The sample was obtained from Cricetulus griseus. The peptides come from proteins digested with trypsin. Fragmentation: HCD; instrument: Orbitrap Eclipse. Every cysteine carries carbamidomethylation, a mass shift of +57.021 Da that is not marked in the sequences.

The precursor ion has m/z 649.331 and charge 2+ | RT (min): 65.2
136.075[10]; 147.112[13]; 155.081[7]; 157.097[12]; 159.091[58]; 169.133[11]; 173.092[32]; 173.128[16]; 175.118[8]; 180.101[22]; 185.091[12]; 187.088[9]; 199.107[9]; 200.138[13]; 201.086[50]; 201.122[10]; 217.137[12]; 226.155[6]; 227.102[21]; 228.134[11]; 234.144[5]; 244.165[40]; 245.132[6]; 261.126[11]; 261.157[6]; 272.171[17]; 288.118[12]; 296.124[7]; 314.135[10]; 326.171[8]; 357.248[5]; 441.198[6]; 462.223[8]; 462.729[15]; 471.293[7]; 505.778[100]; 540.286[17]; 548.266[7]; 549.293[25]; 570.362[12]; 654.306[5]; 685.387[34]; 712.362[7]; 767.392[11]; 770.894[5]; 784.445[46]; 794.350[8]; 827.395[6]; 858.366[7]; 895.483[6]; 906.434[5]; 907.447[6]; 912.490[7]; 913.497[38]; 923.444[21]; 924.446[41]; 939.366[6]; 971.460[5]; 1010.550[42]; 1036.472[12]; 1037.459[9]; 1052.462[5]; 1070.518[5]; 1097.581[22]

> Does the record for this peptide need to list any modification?
No modification to report.

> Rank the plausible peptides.
AESPEVDVNLPK (0.99)

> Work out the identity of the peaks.
505.78,y9^2+
201.09,b2
1010.55,y9
244.17,y2
913.50,y8
685.39,y6
173.09,a2
549.29,y10^2+
1097.58,y10
227.10,internal PE
540.29,y10-18^2+
147.11,y1
200.14,internal NL-28
185.09,internal SP
157.10,internal SP-28
570.36,y5
288.12,b3
228.13,internal NL
314.14,internal ESP
199.11,internal PE-28
326.17,internal PEV
296.12,internal ESP-18
471.29,y4
441.20,internal PEVD
226.16,y2-18
895.48,y8-18
357.25,y3
654.31,internal PEVDVN

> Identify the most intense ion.
Peak at m/z 505.778, assigned y9^2+: the last 9 residues (PEVDVNLPK), charge 2+.

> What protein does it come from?
Neuroblast differentiation-associated protein AHNAK isoform X20 (Ahnak, A0A9J7GVT0), residues 892 to 903 (not unique: other genes encoding it, 1).

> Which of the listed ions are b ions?
b2 and b3.